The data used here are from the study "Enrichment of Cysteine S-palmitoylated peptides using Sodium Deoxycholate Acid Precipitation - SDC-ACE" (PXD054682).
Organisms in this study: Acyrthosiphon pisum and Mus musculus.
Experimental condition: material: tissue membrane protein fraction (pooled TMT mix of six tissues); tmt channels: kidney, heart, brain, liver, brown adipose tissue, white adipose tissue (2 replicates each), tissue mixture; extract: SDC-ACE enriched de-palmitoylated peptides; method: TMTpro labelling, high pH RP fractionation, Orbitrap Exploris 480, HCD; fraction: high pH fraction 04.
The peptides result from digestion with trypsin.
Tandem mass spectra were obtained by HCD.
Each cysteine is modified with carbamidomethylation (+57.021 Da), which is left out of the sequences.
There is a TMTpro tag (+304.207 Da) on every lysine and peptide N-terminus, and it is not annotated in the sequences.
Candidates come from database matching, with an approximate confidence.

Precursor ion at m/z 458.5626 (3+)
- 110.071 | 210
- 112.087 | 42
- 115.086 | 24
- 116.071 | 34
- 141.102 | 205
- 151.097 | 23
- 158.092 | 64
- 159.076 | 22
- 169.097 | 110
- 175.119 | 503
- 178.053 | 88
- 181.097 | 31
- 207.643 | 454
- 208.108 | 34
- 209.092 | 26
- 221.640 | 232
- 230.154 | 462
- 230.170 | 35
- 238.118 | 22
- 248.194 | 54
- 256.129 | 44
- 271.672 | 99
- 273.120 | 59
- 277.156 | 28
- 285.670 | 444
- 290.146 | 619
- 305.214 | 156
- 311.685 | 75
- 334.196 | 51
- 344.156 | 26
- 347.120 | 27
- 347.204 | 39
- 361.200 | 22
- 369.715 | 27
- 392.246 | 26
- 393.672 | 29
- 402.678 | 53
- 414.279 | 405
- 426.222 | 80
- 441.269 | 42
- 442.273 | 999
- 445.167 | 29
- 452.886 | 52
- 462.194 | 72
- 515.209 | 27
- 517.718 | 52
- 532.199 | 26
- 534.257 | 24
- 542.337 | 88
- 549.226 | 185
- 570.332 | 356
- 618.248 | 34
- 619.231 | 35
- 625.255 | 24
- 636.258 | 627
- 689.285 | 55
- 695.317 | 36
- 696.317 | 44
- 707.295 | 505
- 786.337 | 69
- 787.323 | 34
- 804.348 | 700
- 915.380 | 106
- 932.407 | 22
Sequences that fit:
#1 HQPASSGDDR	0.99
Formula: C49[13C]7H89N17[15N]2O21; Mass error: +0.3 ppm; Matched intensity: 80%; Backbone bonds with an ion: 8 of 9; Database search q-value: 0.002; From protein: Dual E2 ubiquitin-conjugating enzyme/E3 ubiquitin-protein ligase BIRC6 (Birc6, O88738); Protein positions: 319-328; Neutral mass: 1372.666 Da; Specificity: one end was not made by the enzyme; Stretches of unproven order: G7-D8
Peaks accounted for:
110.071 → imm(H)
112.087 → imm(R-17)
141.102 → internal PA-28
158.092 → y1-17
159.076 → internal AS
169.097 → internal PA
175.119 → y1
221.640 → b1(2+)
238.118 → internal PAS-18
256.129 → internal PAS
273.120 → y2-17
277.156 → b2-17(2+)
285.670 → b2(2+)
290.146 → y2
305.214 → intact tag
334.196 → b3(2+)
347.120 → internal SSGD
361.200 → b4-17(2+)
369.715 → b4(2+)
393.672 → y8-18(2+)
402.678 → y8(2+)
414.279 → a1
442.273 → b1
445.167 → y4-17
452.886 → precursor-17(3+)
462.194 → y4
515.209 → internal PASSGD
532.199 → y5-17
534.257 → b8-17(2+)
542.337 → a2
549.226 → y5
570.332 → b2
618.248 → y6-18
619.231 → y6-17
636.258 → y6
689.285 → y7-18
707.295 → y7
786.337 → y8-18
787.323 → y8-17
804.348 → y8
915.380 → y9-17
932.407 → y9